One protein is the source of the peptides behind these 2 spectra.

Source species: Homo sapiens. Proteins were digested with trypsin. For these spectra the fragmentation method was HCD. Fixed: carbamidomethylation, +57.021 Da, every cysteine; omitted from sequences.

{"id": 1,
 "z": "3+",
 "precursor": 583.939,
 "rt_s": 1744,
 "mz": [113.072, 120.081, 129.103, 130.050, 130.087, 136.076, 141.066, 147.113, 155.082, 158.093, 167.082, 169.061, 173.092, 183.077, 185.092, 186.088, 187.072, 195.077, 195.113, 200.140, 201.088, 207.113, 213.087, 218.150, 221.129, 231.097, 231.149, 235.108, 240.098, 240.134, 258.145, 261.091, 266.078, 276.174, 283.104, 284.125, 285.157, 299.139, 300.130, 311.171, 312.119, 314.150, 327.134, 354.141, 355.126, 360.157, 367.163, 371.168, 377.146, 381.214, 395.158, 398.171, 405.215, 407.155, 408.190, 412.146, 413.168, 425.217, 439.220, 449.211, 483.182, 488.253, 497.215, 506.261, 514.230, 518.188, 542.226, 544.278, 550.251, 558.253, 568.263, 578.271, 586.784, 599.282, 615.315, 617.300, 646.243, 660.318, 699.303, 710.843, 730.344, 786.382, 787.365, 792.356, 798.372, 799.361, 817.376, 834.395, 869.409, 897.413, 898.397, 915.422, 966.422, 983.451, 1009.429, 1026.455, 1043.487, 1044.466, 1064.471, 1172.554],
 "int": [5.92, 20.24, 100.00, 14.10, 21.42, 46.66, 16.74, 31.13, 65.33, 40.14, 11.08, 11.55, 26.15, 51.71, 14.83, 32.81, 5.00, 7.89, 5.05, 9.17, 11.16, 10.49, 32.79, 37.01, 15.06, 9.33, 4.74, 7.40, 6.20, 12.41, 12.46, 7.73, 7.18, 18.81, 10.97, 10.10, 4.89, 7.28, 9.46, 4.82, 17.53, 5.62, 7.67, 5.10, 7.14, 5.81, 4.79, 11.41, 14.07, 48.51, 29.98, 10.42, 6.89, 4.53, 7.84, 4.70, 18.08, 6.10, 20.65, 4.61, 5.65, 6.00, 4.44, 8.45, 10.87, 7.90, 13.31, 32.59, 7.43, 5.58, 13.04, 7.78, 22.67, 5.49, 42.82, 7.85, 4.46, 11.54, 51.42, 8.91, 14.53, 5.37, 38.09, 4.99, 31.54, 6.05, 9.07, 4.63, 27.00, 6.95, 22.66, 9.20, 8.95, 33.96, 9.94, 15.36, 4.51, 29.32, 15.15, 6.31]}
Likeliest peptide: EAETFKEQGN(+0.98)AYYAK
Conf.: 99%
Fragment ions: 129.103 [y1-H2O], 183.077 [b2-H2O], 381.214 [y3], 136.076 [immonium Y], 615.315 [y5], 787.365 [y7], 218.150 [y2], 544.278 [y4], 147.113 [y1], 1044.466 [y9], 173.092 [a2], 586.784 [y10++], 898.397 [y8-NH3], 130.087 [y1-NH3], 120.081 [immonium F], 413.168 [b4-H2O], 312.119 [b3-H2O], 1026.455 [y9-H2O], 730.344 [y6], 660.318 [y11++], 201.088 [b2], 398.171 [internal AYY], 915.422 [y8], 200.140 [y2-H2O], 817.376 [b7-H2O], 710.843 [y12++], 506.261 [internal ETFK], 405.215 [internal FKE], 1172.554 [y10], 407.155 [internal GN(+0.98)AY]

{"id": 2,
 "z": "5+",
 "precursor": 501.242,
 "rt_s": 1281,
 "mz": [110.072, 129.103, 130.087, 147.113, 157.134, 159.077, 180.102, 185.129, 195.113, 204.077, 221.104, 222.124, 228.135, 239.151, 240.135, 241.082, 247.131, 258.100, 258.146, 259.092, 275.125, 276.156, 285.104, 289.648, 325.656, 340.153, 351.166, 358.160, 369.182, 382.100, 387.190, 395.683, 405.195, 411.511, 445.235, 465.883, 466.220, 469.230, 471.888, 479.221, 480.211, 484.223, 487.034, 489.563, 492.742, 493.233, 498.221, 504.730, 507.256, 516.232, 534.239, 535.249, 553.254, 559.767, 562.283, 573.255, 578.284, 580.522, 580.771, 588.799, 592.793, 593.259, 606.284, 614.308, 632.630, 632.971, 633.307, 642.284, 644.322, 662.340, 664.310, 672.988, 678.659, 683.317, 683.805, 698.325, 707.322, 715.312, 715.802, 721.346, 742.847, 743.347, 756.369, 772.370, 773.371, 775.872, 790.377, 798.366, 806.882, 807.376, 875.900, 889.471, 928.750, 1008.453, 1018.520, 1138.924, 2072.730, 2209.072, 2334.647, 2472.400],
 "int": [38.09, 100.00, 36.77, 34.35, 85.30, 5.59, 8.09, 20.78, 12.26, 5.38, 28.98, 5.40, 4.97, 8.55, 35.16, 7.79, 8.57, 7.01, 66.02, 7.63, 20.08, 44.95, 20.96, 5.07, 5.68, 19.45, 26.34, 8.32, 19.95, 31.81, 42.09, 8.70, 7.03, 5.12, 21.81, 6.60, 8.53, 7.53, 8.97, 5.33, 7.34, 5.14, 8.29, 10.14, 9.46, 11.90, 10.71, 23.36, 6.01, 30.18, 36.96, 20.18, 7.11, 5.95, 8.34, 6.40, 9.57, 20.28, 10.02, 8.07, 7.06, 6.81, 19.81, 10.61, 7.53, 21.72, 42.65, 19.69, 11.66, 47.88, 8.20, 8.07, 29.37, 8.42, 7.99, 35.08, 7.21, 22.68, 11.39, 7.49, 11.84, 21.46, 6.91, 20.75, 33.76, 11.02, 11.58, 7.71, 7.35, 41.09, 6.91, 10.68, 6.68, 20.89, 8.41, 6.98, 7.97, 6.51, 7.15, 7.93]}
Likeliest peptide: ALM(+15.99)HHPDRHSGASAEVQKEEEK
Conf.: 99%
Fragment ions: 129.103 [y1-H2O], 157.134 [a2], 258.146 [y2-H2O], 662.340 [y5], 276.156 [y2], 633.307 [y17+++ 13C], 387.190 [y3-H2O], 807.376 [b15++], 110.072 [immonium H], 534.239 [y4], 130.087 [y1-NH3], 698.325 [b13-H2O++], 147.113 [y1], 773.371 [y20+++], 516.232 [y4-H2O], 678.659 [y18+++], 445.235 [y7++], 632.971 [y17+++], 285.104 [internal M(+15.99)H], 185.129 [b2], 772.370 [y6-H2O], 535.249 [internal LM(+15.99)HH], 275.125 [internal HH], 606.284 [b5], 742.847 [b14++], 644.322 [y5-H2O], 889.471 [y7], 471.888 [b13+++], 247.131 [internal HH-CO], 1018.520 [y8], 562.283 [y15+++], 487.034 [y21^5], 588.799 [y10++], 241.082 [internal EE-H2O], 798.366 [b15-H2O++], 259.092 [internal EE], 469.230 [b4], 707.322 [b13++], 405.195 [y3], 159.077 [internal AS], 479.221 [b8-NH3++], 228.135 [internal VQ]

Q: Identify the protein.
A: DnaJ homolog subfamily C member 7 (DNAJC7, Q99615).

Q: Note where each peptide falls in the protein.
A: EAETFKEQGNAYYAK (27-41), ALMHHPDRHSGASAEVQKEEEK (405-426).

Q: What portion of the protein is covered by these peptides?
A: The coverage comes to 37 of 494 residues, or 7%.